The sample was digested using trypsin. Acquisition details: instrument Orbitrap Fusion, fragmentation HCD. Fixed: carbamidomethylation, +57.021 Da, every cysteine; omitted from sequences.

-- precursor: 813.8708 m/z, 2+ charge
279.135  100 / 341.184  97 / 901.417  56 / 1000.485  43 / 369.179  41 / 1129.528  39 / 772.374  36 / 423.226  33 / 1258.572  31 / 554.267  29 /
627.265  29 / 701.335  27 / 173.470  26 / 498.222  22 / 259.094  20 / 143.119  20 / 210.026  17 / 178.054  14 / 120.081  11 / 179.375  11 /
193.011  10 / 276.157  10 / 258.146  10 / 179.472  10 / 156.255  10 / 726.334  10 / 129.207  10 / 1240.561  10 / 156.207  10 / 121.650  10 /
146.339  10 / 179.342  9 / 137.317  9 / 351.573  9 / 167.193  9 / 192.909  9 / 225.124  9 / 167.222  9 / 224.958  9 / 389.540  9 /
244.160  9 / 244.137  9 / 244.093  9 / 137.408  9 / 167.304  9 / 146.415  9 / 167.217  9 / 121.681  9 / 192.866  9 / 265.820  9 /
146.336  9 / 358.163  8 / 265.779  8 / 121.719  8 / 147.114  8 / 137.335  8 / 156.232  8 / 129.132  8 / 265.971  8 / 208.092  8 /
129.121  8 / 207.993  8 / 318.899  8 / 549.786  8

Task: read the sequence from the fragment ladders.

The uncharged mass of the precursor at m/z 813.8708 (2+) is 1625.727 Da.

From the C-terminus, the y series, with water plus one proton (19.018) as its origin:
y1 147.114: +128.096 = K
y2 276.157: +129.043 = E
y3 423.226: +147.069 = F
y4 554.267: +131.041 = M
y5 701.335: +147.068 = F
y6 772.374: +71.039 = A
y7 901.417: +129.043 = E
y8 1000.485: +99.068 = V
y9 1129.528: +129.043 = E
y10 1258.572: +129.044 = E
Delta mass, final y ion to intact peptide (MH+): 368.16 = unidentified residues

From a start of one proton (1.007), the b ions read from the N-terminal end:
b ion 369.179: +368.172 = unidentified residues
b ion 498.222: +129.043 = E
b ion 627.265: +129.043 = E
b ion 726.334: +99.069 = V

Partial sequence: {368.172}EEVEAFMFEK.

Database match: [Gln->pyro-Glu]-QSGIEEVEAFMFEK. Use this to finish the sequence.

The gap of 368.172 is [Gln->pyro-Glu]-QSGI, calculated 368.170.
The peptide's calculated mass is 1625.728 Da.

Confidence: 0.99
Ions assigned:
120.081,F immonium
147.114,y1
258.146,y2-H2O
259.094,int EE
276.157,y2
341.184,a4
358.163,int EEV
369.179,b4
423.226,y3
498.222,b5
554.267,y4
627.265,b6
701.335,y5
726.334,b7
772.374,y6
901.417,y7
1000.485,y8
1129.528,y9
1240.561,y10-H2O
1258.572,y10